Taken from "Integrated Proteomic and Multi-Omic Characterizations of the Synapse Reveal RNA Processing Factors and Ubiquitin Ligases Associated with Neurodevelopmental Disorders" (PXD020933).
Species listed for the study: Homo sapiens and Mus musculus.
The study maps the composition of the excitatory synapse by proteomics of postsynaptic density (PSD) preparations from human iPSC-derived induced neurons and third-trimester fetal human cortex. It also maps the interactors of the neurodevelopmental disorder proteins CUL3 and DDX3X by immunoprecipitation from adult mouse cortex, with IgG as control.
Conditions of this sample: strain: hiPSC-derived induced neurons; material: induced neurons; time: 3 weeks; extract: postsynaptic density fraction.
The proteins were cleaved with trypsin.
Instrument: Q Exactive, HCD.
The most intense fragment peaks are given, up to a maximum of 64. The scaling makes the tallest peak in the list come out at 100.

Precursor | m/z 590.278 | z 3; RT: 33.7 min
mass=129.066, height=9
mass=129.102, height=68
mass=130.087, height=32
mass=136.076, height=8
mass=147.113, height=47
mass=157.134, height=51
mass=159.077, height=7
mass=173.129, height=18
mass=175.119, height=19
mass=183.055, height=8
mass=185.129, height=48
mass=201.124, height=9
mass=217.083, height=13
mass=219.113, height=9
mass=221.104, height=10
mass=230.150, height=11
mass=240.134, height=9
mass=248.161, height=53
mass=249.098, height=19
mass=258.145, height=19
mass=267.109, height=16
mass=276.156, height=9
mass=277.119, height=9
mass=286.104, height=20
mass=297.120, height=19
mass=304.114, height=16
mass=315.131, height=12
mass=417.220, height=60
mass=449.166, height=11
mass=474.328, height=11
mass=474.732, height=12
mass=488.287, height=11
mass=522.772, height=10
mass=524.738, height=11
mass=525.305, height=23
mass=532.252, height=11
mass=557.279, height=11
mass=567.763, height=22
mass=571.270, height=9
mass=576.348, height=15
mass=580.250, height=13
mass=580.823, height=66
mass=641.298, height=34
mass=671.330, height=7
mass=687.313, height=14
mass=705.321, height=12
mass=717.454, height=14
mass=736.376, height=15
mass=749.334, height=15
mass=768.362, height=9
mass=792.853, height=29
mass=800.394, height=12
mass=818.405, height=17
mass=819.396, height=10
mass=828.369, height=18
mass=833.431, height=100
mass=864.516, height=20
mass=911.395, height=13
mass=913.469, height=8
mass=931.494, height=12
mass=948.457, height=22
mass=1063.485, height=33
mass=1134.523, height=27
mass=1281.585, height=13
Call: IASSEFADDPC[Carbamidomethyl]SSVKR
ID confidence: very strong
PTMs: carbamidomethylation on C11; Monoisotopic mass: 1767.8098 Da; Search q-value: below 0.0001; Precursor neutral mass: 1767.812 Da; Stretches of unproven order: S4-E5, S12-K15
Peak identities: y(1) at 175.12; y(5) at 576.35; y(6) at 736.38; y(7) at 833.43; y(7) 2+ at 417.22; y(8) at 948.46; y(8) 2+ at 474.73; y(9) at 1063.49; y(9) 2+ at 532.25; y(10) at 1134.52; y(10) 2+ at 567.76; y(11) at 1281.59; y(11) 2+ at 641.30; y(13) 2+ at 749.33; y(14) 2+ at 792.85; y(15) 2+ at 828.37; b(2) at 185.13; a(2) at 157.13; internal AS at 159.08; internal SE at 217.08; internal FA at 219.11; internal EF at 277.12; internal SSE-H2O at 286.10; internal SSE at 304.11; internal FADD at 449.17
Apparently also in the isolation window: EGQFKDIITK (2+, m/z 589.83): y(1) at 147.11; y(2) at 248.16; b(3) at 315.13; y(4) at 474.33; b(6) at 705.32; y(6) at 717.45; b(7) at 818.41; y(7) at 864.52; b(8) at 931.49